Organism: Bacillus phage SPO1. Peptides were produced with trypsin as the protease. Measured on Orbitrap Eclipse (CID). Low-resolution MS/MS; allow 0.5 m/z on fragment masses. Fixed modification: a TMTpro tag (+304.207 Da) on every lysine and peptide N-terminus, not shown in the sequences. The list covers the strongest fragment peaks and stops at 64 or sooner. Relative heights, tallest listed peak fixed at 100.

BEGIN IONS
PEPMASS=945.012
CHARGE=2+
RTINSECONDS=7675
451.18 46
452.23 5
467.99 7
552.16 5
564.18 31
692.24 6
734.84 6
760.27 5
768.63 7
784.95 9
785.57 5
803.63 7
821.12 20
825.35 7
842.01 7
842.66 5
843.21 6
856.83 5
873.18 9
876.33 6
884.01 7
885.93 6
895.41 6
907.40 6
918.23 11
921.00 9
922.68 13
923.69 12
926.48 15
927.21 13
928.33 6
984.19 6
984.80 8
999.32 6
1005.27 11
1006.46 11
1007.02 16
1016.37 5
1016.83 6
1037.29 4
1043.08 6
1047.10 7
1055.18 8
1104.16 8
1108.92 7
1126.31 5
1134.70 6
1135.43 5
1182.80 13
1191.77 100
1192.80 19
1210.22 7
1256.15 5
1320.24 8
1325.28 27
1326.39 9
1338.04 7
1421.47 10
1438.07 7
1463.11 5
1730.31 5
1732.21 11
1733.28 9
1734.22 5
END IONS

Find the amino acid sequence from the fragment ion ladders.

With m/z 945.012 and charge 2+, the precursor has a neutral mass of 1888.009 Da.

For the y series, read from the C-terminus and start from water plus a proton (19.018):
y1 451.18: +432.16 = K(+304.21)
y2 564.18: +113.00 = L/I
y 1005.27: +441.09 = a gap, not read here
y 1320.24: +314.97 = perhaps E + W (order unknown)
y 1421.47: +101.23 = T
Delta mass, final y ion to intact peptide (MH+): 467.55 = Y with the terminal +304.21

b series, read from the N-terminus, beginning at a proton (1.007):
b1 467.99: +466.98 = Y with the terminal +304.21
b 784.95: +316.96 = perhaps M + W (order unknown)
b 884.01: +99.06 = V
b 1047.10: +163.09 = Y
b 1210.22: +163.12 = Y
b 1325.28: +115.06 = D
From the final b ion to the whole peptide (MH+ minus water): 545.73 = perhaps K(+304.21) + L/I (order unknown)

Across the two ladders, b 784.95 to the complement of y 1320.24: 215.17 = perhaps N + T, or Q + S (order unknown)

So far the sequence reads YT[215.17]VYYDLK, with masses in place of the unread parts. Leu and Ile weigh the same, so both are written L.

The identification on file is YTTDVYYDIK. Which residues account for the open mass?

215.17 = TD (calculated 216.075)
Whole peptide: calculated 1888.012 Da, measured 1888.009.

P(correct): 99%
Identified fragments: 451.18 -> y1, 564.18 -> y2, 1005.27 -> y5, 1320.24 -> y8, 1421.47 -> y9, 467.99 -> b1, 784.95 -> b4, 884.01 -> b5, 1047.10 -> b6, 1210.22 -> b7, 1325.28 -> b8, 452.23 -> y1 13C, 1326.39 -> b8 13C